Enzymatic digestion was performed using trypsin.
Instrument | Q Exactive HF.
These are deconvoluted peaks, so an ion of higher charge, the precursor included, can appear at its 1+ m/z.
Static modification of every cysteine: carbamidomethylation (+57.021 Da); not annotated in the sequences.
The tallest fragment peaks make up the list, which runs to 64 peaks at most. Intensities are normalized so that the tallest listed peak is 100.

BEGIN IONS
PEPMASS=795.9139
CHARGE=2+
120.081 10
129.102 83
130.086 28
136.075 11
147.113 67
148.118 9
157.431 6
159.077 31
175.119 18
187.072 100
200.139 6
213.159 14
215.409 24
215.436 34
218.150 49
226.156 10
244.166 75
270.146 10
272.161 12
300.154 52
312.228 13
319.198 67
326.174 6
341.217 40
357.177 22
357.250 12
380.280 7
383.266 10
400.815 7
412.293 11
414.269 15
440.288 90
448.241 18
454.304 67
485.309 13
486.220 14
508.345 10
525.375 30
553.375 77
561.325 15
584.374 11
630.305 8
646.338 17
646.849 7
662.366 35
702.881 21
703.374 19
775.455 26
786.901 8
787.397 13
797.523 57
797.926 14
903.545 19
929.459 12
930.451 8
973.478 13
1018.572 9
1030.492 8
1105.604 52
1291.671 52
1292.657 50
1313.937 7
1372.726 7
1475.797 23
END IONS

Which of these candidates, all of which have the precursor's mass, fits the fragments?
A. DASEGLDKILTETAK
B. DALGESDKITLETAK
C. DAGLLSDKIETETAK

Final answer: B, DALGESDKITLETAK. Matched b and y ions: 12 for A, 20 for B and 8 for C.

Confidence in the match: confident
What each peak is:
129.102,y1-H2O
130.086,y1-NH3
147.113,y1
148.118,y1 M+1
159.077,a2
187.072,b2
200.139,y2-H2O
218.150,y2
272.161,a3
300.154,b3
319.198,y3
357.177,b4
448.241,y4
486.220,b5
561.325,y5
646.338,y12^2+
662.366,y6
702.881,y13^2+
775.455,y7
786.901,prec-H2O^2+
787.397,prec-NH3^2+
903.545,y8
929.459,b9
1018.572,y9
1030.492,b10
1105.604,y10
1291.671,y12
1475.797,y14